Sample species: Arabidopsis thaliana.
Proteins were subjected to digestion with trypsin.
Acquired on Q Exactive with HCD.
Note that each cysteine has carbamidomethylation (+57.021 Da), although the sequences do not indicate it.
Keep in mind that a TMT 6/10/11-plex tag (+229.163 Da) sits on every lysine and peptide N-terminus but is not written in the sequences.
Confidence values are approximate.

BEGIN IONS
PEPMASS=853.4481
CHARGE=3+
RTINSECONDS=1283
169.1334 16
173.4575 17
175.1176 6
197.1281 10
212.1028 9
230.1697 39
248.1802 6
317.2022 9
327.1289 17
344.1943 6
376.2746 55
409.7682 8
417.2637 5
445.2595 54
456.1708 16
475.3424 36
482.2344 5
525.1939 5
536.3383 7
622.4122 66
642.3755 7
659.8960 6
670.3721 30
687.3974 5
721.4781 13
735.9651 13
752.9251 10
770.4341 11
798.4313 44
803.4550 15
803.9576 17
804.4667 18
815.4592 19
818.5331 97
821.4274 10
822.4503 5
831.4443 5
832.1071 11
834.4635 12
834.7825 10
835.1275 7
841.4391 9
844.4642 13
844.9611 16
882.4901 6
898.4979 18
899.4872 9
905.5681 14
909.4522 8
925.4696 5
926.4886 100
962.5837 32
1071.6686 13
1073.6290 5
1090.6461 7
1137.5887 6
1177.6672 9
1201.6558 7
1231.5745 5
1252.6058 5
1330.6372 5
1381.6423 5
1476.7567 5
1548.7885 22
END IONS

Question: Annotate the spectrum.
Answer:
PV-28 internal: 169.1334
PV internal: 197.1281
PN internal: 212.1028
whole tag: 230.1697
b1: 317.2022
PND internal: 327.1289
PVF internal: 344.1943
y1: 376.2746
y5^2+: 409.7682
a2: 417.2637
b2: 445.2595
PNDE internal: 456.1708
y2: 475.3424
QPQQ internal: 482.2344
y3: 622.4122
a4: 642.3755
b4: 670.3721
y4: 721.4781
a5: 770.4341
b5: 798.4313
y5: 818.5331
a6: 898.4979
y6: 905.5681
b6-17: 909.4522
b6: 926.4886
y7: 962.5837
y8-17: 1073.6290
y8: 1090.6461
b8: 1137.5887
y9: 1177.6672
b9: 1252.6058
b10: 1381.6423

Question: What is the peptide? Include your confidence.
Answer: SQPQQQPNDESQGSPVFVK
Probability: 99%